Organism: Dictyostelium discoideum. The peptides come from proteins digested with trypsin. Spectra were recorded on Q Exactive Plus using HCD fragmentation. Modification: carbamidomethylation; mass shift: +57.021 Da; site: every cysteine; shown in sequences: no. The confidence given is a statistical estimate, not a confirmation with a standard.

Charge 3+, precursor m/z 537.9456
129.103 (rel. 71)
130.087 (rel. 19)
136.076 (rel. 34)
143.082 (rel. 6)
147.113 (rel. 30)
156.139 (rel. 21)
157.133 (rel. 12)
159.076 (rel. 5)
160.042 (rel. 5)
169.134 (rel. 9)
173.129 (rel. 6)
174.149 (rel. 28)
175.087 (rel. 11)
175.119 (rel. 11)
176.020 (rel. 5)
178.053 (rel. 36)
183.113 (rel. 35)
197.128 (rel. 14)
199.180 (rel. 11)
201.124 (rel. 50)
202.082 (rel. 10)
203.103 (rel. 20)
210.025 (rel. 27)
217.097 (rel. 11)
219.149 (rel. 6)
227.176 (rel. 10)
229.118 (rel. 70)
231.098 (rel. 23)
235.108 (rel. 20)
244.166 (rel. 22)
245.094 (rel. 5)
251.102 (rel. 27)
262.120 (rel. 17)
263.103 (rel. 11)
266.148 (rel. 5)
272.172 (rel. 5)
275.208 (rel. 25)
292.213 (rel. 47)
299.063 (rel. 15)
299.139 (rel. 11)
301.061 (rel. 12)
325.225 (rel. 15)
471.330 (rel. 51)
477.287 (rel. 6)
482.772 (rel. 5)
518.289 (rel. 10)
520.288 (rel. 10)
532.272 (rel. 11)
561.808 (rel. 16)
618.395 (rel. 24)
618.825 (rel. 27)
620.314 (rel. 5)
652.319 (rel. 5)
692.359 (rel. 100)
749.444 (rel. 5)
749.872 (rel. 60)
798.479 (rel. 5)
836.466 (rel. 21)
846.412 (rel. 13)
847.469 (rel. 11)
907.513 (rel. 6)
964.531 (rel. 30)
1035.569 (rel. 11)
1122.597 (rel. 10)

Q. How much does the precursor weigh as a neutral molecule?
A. The calculation (m/z − 1.00728) × 3 returns 1610.815 Da.

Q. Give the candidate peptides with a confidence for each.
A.
  LDFNSAGASMFPVKK | 0.99

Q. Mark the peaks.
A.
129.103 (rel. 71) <y1-H2O>
130.087 (rel. 19) <y1-NH3>
136.076 (rel. 34) <?>
143.082 (rel. 6) <?>
147.113 (rel. 30) <y1>
156.139 (rel. 21) <?>
157.133 (rel. 12) <?>
159.076 (rel. 5) <int SA>
160.042 (rel. 5) <?>
169.134 (rel. 9) <int PV-CO>
173.129 (rel. 6) <?>
174.149 (rel. 28) <?>
175.087 (rel. 11) <?>
175.119 (rel. 11) <?>
176.020 (rel. 5) <?>
178.053 (rel. 36) <?>
183.113 (rel. 35) <?>
197.128 (rel. 14) <int PV>
199.180 (rel. 11) <?>
201.124 (rel. 50) <a2>
202.082 (rel. 10) <int NS>
203.103 (rel. 20) <?>
210.025 (rel. 27) <?>
217.097 (rel. 11) <?>
219.149 (rel. 6) <?>
227.176 (rel. 10) <?>
229.118 (rel. 70) <b2>
231.098 (rel. 23) <?>
235.108 (rel. 20) <int DF-CO>
244.166 (rel. 22) <?>
245.094 (rel. 5) <?>
251.102 (rel. 27) <?>
262.120 (rel. 17) <int FN>
263.103 (rel. 11) <int DF>
266.148 (rel. 5) <?>
272.172 (rel. 5) <?>
275.208 (rel. 25) <y2>
292.213 (rel. 47) <?>
299.063 (rel. 15) <?>
299.139 (rel. 11) <?>
301.061 (rel. 12) <?>
325.225 (rel. 15) <int PVK>
471.330 (rel. 51) <y4>
477.287 (rel. 6) <?>
482.772 (rel. 5) <y9^2>
518.289 (rel. 10) <y10^2>
520.288 (rel. 10) <?>
532.272 (rel. 11) <prec-NH3^3>
561.808 (rel. 16) <y11^2>
618.395 (rel. 24) <y5>
618.825 (rel. 27) <y12^2>
620.314 (rel. 5) <?>
652.319 (rel. 5) <?>
692.359 (rel. 100) <y13^2>
749.444 (rel. 5) <y6>
749.872 (rel. 60) <y14^2>
798.479 (rel. 5) <?>
836.466 (rel. 21) <y7>
846.412 (rel. 13) <?>
847.469 (rel. 11) <?>
907.513 (rel. 6) <y8>
964.531 (rel. 30) <y9>
1035.569 (rel. 11) <y10>
1122.597 (rel. 10) <y11>

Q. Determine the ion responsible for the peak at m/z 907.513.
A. Assignment for m/z 907.513: y8, i.e. the last 8 residues (ASMFPVKK), charge 1+.

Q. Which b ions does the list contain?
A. b2.